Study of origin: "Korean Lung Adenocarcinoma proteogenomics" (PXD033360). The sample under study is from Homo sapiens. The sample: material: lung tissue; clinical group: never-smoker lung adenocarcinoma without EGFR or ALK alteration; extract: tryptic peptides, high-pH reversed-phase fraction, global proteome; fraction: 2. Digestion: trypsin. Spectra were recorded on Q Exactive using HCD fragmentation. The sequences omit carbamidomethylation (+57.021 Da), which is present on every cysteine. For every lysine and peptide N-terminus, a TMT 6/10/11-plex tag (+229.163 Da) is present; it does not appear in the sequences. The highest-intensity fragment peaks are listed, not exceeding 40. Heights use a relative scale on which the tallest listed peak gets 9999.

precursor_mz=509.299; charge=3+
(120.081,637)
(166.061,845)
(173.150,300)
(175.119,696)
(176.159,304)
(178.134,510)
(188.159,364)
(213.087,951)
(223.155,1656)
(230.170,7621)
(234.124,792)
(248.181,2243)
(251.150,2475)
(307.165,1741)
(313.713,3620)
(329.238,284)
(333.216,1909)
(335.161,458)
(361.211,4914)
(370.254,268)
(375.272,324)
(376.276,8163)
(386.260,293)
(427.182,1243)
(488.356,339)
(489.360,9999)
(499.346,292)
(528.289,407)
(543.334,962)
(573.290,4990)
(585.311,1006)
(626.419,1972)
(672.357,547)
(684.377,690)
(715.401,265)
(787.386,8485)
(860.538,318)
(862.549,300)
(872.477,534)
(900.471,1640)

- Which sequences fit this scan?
    MPDVDLHLK 0.99

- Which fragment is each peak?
  - internal-PD, 213.087
- internal-LH-CO, 223.155
- whole tag, 230.170
- internal-LH, 251.150
- y(3)++, 313.713
- a(1), 333.216
- b(1), 361.211
- y(4)++, 370.254
- y(1), 376.276
- internal-PDVD, 427.182
- y(2), 489.360
- b(3), 573.290
- y(3), 626.419
- b(4), 672.357
- b(5), 787.386
- a(6), 872.477
- b(6), 900.471

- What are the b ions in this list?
  b1, b3, b4, b5 and b6.